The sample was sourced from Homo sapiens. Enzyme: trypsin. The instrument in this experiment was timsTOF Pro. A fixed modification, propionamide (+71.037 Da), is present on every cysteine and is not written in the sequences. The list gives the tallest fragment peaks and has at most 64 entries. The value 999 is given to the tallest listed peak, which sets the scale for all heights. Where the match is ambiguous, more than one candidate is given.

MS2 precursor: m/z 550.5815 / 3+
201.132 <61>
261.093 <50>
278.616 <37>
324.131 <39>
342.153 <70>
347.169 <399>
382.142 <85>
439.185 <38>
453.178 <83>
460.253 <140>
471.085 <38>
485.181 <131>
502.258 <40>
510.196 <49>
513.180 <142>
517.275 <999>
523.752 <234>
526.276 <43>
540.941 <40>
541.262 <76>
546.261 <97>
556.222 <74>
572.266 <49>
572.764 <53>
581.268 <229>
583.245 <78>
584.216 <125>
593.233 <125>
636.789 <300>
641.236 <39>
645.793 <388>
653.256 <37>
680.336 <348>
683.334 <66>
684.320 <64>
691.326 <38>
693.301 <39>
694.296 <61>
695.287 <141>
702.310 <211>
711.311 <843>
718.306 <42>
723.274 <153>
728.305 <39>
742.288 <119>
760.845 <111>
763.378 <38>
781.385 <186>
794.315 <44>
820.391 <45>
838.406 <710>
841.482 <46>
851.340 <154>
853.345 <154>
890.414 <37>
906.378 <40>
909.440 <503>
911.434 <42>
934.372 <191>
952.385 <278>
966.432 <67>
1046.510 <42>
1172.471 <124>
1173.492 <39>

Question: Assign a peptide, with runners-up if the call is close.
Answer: {"EVMEDHAGTYGLGDR": 0.99}

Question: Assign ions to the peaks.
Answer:
261.09  internal-ME
324.13  internal-DHA
342.15  b3-H2O+
347.17  y3+
460.25  y4+
513.18  internal-MEDH
517.28  y5+
523.75  y10++
572.27  y11-H2O++
572.76  y11-NH3++
581.27  y11++
636.79  y12-H2O++
645.79  y12++
680.34  y6+
702.31  y13-H2O++
711.31  y13++
723.27  b6-H2O+
760.85  y14++
763.38  y7-H2O+
781.39  y7+
794.32  b7-H2O+
820.39  y8-H2O+
838.41  y8+
851.34  b8-H2O+
909.44  y9+
952.39  b9-H2O+
1046.51  y10+
1172.47  b11-H2O+

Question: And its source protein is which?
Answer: Microtubule-associated protein tau (MAPT, P10636), residues 9 to 23.

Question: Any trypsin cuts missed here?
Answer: No missed cleavages.

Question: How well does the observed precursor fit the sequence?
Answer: Using the theoretical m/z of 550.5790, one obtains an error of +4.6 ppm.

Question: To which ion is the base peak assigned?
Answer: For m/z 517.275, the assignment is y5+: the last 5 residues (GLGDR), charge 1+.